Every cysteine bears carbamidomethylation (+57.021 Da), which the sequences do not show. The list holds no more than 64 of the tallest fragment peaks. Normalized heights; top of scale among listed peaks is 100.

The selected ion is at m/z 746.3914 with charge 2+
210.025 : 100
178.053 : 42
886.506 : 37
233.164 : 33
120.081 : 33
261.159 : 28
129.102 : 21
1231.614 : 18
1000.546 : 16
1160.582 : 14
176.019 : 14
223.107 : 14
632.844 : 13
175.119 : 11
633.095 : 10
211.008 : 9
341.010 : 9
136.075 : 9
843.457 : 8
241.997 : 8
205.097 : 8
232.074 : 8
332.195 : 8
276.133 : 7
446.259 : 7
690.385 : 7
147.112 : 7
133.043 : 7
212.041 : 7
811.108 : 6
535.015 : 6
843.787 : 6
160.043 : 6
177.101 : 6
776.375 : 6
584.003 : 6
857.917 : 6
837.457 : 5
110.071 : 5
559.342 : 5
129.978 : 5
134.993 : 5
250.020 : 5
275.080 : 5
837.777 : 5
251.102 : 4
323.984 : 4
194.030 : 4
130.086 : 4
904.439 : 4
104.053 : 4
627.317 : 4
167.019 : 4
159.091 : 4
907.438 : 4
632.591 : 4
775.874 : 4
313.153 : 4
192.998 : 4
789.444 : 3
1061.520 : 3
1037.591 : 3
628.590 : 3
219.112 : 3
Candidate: FLACNPVMIDAIK
Probability: 0.99
Other possibilities: none close
Modifications: only the fixed ones
Error: +3.8 ppm
Taxon: Mus musculus
Observed mass: 1490.768 Da
Order taken from the database: F1-L2, D10-I12
Marked peaks:
886.51 → y8
233.16 → a2
120.08 → F immonium
261.16 → b2
129.10 → y1-H2O
1231.61 → y11
1000.55 → y9
1160.58 → y10
332.20 → b3
446.26 → y4
690.39 → y6
147.11 → y1
133.04 → C(cam) immonium
559.34 → y5
130.09 → y1-NH3
104.05 → M immonium
627.32 → PVMIDA internal
789.44 → y7

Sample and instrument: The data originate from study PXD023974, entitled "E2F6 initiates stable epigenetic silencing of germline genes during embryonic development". The biological material was derived from Mus musculus. Experimental condition: strain: E14TG2a embryonic stem cells; material: nuclear extract; genotype: 3xHA-E2F6 expressing; treatment: anti-HA immunoprecipitation. Instrument used: Q Exactive Plus.